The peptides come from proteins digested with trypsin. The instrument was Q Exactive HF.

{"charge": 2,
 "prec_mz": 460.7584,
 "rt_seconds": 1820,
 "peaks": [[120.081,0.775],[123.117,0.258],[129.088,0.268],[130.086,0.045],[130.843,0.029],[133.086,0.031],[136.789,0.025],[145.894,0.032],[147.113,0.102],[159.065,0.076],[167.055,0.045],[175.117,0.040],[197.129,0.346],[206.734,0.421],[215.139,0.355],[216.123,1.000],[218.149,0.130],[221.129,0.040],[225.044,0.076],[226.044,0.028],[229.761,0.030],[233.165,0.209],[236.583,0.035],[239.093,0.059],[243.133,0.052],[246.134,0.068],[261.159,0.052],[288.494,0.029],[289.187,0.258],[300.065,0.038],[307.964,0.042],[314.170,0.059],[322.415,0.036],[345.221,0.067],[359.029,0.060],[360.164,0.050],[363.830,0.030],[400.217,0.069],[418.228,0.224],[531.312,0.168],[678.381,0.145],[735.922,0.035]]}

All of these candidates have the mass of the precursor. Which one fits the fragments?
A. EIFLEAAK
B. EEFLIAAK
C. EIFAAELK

A, sequence EIFLEAAK.

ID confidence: near certain, 99%
What each peak is: {"y1": 147.113, "y2": 218.149, "y3": 289.187, "y4": 418.228, "y5": 531.312, "y6": 678.381, "b2": 243.133, "y1-NH3": 130.086, "y4-H2O": 400.217, "a2": 215.139, "internal LEA": 314.170, "imm. F": 120.081}